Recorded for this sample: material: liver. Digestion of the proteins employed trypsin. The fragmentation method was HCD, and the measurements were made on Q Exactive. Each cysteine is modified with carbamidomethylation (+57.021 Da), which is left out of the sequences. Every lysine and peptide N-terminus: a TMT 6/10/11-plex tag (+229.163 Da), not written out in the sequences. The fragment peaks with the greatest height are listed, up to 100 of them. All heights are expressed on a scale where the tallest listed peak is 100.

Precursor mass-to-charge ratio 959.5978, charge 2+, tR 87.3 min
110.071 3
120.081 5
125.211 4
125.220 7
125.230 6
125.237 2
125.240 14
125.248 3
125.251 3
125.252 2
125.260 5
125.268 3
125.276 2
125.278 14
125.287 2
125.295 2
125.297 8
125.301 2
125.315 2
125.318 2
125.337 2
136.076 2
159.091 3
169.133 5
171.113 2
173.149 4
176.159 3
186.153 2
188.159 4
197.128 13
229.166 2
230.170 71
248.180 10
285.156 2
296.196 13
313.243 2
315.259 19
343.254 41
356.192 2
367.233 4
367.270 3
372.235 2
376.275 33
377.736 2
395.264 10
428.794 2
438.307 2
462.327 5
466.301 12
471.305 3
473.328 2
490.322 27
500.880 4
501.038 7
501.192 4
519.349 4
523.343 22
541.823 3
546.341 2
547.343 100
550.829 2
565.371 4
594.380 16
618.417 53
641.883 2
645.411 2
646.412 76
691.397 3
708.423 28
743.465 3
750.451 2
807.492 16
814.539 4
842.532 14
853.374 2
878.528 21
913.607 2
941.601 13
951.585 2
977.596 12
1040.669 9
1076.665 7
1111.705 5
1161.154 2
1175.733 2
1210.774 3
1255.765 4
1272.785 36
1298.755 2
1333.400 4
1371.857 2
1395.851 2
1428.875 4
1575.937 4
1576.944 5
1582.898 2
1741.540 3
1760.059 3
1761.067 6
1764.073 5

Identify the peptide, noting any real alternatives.
LFGVPVVVAVNAFK (almost certain, 99%)

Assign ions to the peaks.
  376.28 y1
  523.34 y2
  594.38 y3
  708.42 y4
  807.49 y5
  878.53 y6
  977.60 y7
  1076.67 y8
  1175.73 y9
  1272.79 y10
  1371.86 y11
  1428.88 y12
  1575.94 y13
  343.25 b1
  490.32 b2
  547.34 b3
  646.41 b4
  743.47 b5
  842.53 b6
  941.60 b7
  1040.67 b8
  1111.71 b9
  1210.77 b10
  1395.85 b12
  691.40 y4-17
  1255.77 y10-17
  315.26 a1
  462.33 a2
  519.35 a3
  618.42 a4
  814.54 a6
  913.61 a7
  169.13 int(VP-28)
  171.11 int(VA)
  197.13 int(VP)
  285.16 int(AVN)
  296.20 int(VPV)
  356.19 int(AVNA)
  395.26 int(VPVV)
  466.30 int(PVVVA)
  565.37 int(PVVVAV)
  120.08 imm. F
  230.17 intact tag
  1576.94 y13 13C

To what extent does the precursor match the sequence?
With a calculated m/z of 959.6001, the error comes to -2.4 ppm.

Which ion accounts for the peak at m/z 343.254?
The peak at m/z 343.254 is the ion b1, which here means the first residue (L), charge 1+.

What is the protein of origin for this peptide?
C-1-tetrahydrofolate synthase, cytoplasmic (mthfd1b, A0A8C5A140), residues 746 to 759.